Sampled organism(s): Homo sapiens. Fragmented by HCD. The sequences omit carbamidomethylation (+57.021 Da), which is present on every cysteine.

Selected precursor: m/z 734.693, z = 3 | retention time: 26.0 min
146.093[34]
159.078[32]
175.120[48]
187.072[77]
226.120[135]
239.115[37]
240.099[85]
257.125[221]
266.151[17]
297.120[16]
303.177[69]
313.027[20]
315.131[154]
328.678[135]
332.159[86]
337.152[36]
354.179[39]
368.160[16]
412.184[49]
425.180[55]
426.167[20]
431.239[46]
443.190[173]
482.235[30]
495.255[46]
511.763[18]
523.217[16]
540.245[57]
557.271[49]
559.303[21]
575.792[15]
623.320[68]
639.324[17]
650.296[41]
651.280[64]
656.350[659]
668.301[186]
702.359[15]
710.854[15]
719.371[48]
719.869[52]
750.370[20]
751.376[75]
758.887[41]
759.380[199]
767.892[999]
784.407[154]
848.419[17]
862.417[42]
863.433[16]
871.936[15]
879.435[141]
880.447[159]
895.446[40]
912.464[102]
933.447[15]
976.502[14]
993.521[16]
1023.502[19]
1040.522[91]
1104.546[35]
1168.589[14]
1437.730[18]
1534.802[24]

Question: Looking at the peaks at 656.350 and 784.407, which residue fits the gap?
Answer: For a gap of 128.057, the match is glutamine (Q), with residue mass 128.059.

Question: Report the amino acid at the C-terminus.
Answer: R (arginine).

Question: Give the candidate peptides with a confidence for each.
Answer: GEQQPQPPATQQQQPQQQR, probability 99%

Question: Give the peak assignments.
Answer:
159.078: a2
175.120: y1
187.072: b2
226.120: internal QP
257.125: internal QQ
266.151: internal PPA
297.120: b3-H2O
303.177: y2
315.131: b3
328.678: y5++
354.179: internal QQP
425.180: b4-H2O
426.167: b4-NH3
431.239: y3
443.190: b4
482.235: internal QQPQ
495.255: internal PPATQ
523.217: b5-NH3
540.245: b5
559.303: y4
623.320: internal PPATQQ
639.324: y5-NH3
650.296: b6-H2O
651.280: b6-NH3
656.350: y5
668.301: b6
710.854: y12-NH3++
719.371: y12++
719.869: y12++ M+1
758.887: y13-H2O++
759.380: y13-NH3++
767.892: y13++
784.407: y6
862.417: b8
871.936: y15-NH3++
880.447: y15++
895.446: y7-NH3
912.464: y7
933.447: b9
1023.502: y8-NH3
1040.522: y8
1168.589: y9
1437.730: y12
1534.802: y13

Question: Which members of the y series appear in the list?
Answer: y1, y2, y3, y4, y5, y6, y7, y8, y9, y12, y13 and y15.

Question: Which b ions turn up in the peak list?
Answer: b2, b3, b4, b5, b6, b8 and b9.

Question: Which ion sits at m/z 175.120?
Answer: The signal at m/z 175.120 corresponds to y1, namely the last residue (R), charge 1+.